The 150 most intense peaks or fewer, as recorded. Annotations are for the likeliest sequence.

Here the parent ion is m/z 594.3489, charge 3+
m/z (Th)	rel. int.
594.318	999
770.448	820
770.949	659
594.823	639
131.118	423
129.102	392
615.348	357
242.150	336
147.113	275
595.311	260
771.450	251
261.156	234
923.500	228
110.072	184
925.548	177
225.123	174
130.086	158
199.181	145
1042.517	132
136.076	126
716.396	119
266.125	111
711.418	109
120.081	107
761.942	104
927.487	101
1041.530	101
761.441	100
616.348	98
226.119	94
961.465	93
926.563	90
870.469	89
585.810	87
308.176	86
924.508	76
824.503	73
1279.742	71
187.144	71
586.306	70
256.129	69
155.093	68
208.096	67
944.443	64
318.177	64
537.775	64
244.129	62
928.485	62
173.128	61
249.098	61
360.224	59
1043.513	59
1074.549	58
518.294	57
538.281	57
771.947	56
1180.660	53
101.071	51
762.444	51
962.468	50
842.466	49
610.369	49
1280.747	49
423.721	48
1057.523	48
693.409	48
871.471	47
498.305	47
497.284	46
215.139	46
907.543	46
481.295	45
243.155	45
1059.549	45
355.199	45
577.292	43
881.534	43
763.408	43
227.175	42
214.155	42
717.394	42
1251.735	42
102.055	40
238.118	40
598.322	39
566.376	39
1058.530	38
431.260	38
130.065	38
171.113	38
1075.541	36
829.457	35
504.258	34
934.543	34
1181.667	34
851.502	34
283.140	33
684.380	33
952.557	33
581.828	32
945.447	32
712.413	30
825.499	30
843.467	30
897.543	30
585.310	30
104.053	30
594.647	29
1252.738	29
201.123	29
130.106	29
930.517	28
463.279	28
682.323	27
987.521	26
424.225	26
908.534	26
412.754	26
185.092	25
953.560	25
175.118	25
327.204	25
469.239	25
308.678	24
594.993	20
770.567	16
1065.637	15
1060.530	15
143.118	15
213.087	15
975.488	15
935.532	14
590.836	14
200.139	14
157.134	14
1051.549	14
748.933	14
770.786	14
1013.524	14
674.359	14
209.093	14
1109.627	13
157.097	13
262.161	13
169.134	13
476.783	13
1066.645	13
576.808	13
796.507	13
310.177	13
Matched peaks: 101.071 imm. Q, 129.102 y1-18, 130.086 y1-17, 130.106 y1-18 isotope, 147.113 y1, 214.155 a2, 225.123 b2-17, 238.118 int(PSA-18), 242.150 b2, 243.155 b2 isotope, 244.129 y2-17, 256.129 int(PSA), 261.156 y2, 262.161 y2 isotope, 308.176 y6^2+, 308.678 y6^2+ isotope, 355.199 int(PSAV), 360.224 y3, 431.260 y4, 469.239 int(PSAVN), 476.783 b9^2+, 497.284 int(PTRAA), 518.294 y5, 598.322 y6-17, 610.369 int(PTRAAL), 615.348 y6, 616.348 y6 isotope, 711.418 b14^2+, 716.396 y7, 717.394 y7 isotope, 761.441 y15-18^2+, 761.942 y15-17^2+, 762.444 y15-17^2+ isotope, 770.448 y15^2+, 770.949 y15^2+ isotope, 771.450 y15^2+ 2nd isotope, 771.947 y15^2+ 3rd isotope, 851.502 b8, 930.517 y9, 934.543 b9-18, 935.532 b9-17, 952.557 b9, 953.560 b9 isotope, 1065.637 b10, 1066.645 b10 isotope
Proposed sequence: LQPTRAALTLTPSAVNK [0.99]
Mods: none | Formula: C78H137N23O24 | Mass error: +2.3 ppm | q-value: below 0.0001 | Order not shown by the fragments: L1-Q2, P3-L8
Another precursor seems to contribute: ILDRWWGNK [z=2] - 227.175 b2, 318.177 y3, 498.305 b4, 504.258 y4, 684.380 b5, 927.487 b7, 961.465 y7, 1041.530 b8, 1074.549 y8

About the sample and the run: Organism: Mus musculus. Label-free total protein approach proteomics comparing young (1 month) and aged (22 month) mouse brains. Hippocampus, frontal cortex and cerebellum from five animals per age group were analysed to assess age-related changes in energy metabolism and neurotransmission proteins. Sample conditions: strain: C57BL/10J; extract: SDS lysate, MED FASP LysC and trypsin digest. Protease for the digest: trypsin. Measured on Q Exactive HF (HCD).